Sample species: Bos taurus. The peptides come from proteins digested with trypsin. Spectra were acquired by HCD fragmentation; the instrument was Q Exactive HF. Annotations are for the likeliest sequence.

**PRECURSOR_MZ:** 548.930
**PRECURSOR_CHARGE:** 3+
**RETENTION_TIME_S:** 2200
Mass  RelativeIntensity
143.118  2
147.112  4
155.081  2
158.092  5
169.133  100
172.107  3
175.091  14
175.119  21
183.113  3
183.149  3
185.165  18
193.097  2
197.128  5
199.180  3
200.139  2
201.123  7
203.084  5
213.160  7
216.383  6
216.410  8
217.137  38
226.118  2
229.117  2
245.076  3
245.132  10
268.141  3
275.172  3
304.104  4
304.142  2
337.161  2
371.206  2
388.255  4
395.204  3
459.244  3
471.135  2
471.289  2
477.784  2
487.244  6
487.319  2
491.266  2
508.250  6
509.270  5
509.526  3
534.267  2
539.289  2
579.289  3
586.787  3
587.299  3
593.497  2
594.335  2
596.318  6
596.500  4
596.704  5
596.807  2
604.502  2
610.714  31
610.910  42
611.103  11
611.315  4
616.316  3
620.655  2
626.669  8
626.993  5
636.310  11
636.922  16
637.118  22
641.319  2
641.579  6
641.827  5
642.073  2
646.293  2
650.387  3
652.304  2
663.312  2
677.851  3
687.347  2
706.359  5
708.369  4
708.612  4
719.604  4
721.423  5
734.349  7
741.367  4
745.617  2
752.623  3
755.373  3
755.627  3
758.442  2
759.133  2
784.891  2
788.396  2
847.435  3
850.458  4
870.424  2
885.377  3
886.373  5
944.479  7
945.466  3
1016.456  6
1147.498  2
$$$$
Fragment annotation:
y1 147.11
a2 185.17
b2 213.16
y3 371.21
y4 534.27
y5-NH3 646.29
y11++ 652.30
y5 663.31
y6 734.35
y7 847.44
y8 944.48
Suggested sequence: IVEDEDPLAEYHSK
Confidence: 0.90
Elemental formula: C72H109N17O27
Cleavages seen: 9 of 13
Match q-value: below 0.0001
Organism: Bos taurus
Observed mass: 1643.768 Da
Order taken from the database: I1-V2, D4-D6, H12-S13